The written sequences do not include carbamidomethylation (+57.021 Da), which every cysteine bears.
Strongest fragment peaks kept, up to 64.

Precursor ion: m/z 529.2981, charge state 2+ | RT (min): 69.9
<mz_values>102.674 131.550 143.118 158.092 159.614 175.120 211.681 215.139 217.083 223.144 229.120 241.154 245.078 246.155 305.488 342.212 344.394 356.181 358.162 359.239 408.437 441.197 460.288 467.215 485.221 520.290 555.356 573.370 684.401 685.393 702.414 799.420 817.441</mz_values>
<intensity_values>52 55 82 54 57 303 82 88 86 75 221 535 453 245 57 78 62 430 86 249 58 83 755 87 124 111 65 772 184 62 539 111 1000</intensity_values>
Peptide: [+27.9949]-VLDELTLAR
Match probability: 0.90
Molecular formula: C46H80N12O16
Calculated mass: 1056.5815 Da
Bond coverage: 7 of 8
Stretches of unproven order: V1-L2
Interpreted peaks: y1 (175.120), y2 (246.155), y3 (359.239), y4 (460.288), y5 (573.370), y6 (702.414), y7 (817.441), b2 (241.154), b3 (356.181), b4 (485.221), y1-NH3 (158.092), y3-NH3 (342.212), y5-H2O (555.356), y6-H2O (684.401), y6-NH3 (685.393), b2-H2O (223.144), b4-H2O (467.215), precursor-H2O++ (520.290), internal LT (215.139), internal DE-CO (217.083), internal LD (229.120), internal DE (245.078), internal LDE (358.162)

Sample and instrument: Species in the dataset: Mus musculus and Rattus norvegicus. Sample conditions: genotype: T178B knockdown (shRNA); treatment: affinity purification with anti-PTPRS; method: Q Exactive HF-X, HCD top25. The digest was prepared with trypsin.